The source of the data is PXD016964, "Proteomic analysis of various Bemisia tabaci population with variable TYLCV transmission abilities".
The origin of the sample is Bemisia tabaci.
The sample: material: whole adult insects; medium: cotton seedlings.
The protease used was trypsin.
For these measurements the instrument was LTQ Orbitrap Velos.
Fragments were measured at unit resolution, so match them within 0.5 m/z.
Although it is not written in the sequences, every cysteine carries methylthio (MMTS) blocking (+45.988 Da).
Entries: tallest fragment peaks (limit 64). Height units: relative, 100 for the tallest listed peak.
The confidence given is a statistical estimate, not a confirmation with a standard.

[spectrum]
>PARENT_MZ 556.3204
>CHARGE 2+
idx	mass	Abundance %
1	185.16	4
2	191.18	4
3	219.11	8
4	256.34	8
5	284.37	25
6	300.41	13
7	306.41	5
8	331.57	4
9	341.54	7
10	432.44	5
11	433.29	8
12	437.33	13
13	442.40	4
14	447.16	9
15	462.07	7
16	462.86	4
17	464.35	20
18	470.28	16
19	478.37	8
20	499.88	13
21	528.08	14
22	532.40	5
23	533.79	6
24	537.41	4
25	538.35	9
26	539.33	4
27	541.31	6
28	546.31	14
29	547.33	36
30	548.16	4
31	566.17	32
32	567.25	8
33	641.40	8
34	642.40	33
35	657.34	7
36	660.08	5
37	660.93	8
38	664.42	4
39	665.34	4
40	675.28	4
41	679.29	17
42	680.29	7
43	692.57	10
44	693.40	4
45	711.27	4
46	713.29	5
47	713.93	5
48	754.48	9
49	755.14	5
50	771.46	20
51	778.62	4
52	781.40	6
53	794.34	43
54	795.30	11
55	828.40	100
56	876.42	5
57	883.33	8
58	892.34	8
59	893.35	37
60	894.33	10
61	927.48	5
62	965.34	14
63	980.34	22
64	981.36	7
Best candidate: (+42.01)-AAVGEPLTLAK, firm, 99%
Chemical formula: C50H86N12O16
Calculated mass: 1110.6285 Da
Precursor error: -2.0 ppm
Matched intensity: 41%
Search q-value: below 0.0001
Protein: Protein lin-7 homolog (BEMITA_LOCUS9380, A0A9P0AFU3)
Position in protein: 2-12
Neutral mass: 1110.626 Da
Residues the ladder does not order: P6-L7, L9-A10
Fragment ions:
m/z 432.44: y4
m/z 642.40: y6
m/z 771.46: y7
m/z 828.40: y8
m/z 927.48: y9
m/z 464.35: y9(2+)
m/z 499.88: y10(2+)
m/z 185.16: b2
m/z 284.37: b3
m/z 470.28: b5
m/z 781.40: b8
m/z 965.34: b10
m/z 754.48: y7-17
m/z 876.42: b9-18
m/z 547.33: p-18(2+)